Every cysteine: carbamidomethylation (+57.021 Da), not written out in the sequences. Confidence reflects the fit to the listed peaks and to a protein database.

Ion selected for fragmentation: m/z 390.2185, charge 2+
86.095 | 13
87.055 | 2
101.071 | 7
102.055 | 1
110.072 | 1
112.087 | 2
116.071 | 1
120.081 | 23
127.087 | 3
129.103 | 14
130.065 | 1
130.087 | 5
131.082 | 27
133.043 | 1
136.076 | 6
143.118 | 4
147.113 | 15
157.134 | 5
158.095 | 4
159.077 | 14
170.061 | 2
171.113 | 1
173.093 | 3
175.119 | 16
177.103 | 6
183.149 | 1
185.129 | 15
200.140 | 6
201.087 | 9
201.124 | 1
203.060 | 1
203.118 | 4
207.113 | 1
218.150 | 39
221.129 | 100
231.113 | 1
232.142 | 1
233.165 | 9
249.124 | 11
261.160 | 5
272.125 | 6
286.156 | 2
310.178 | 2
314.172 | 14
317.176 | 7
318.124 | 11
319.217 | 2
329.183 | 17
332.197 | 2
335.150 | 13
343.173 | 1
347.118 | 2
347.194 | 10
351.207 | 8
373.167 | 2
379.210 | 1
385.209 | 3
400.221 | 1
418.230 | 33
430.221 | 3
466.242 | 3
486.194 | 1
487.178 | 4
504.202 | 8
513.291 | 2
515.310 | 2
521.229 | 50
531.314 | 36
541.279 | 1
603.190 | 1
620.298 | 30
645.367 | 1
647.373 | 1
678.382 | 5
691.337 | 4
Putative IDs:
#1 TFIAEAK - 99%
Mods: none
Elemental formula: C36H58N8O11
Theoretical neutral mass: 778.4225 Da
Precursor mass error: -0.1 ppm
Matched intensity: 60%
Bonds covered: 6 of 6
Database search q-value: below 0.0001
Neutral mass: 778.422 Da
Order not fixed by the main ion series: none
Peak assignments: y1 147.113, y2 218.150, y3 347.194, y4 418.230, y5 531.314, y6 678.382, b2 249.124, y1-18 129.103, y1-17 130.087, y2-18 200.140, y2-17 201.124, y3-18 329.183, y4-18 400.221, b2-18 231.113, a2 221.129, int IA-28 157.134, int AE-28 173.093, int IA 185.129, int AE 201.087, int FI-28 233.165, int FI 261.160, int AEA 272.125, int IAE 314.172, int FIA 332.197, int IAEA 385.209, imm L/I 86.095, imm E 102.055, imm F 120.081

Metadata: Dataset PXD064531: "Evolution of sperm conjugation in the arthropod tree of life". Sample details: organism: Cuerna striata; material: spermatostyles (pooled from several males); extract: SDS-PAGE gel slice, in-gel tryptic digest; fraction: gel slice 3. Proteins were proteolysed with trypsin. The instrument used was Orbitrap Fusion Lumos.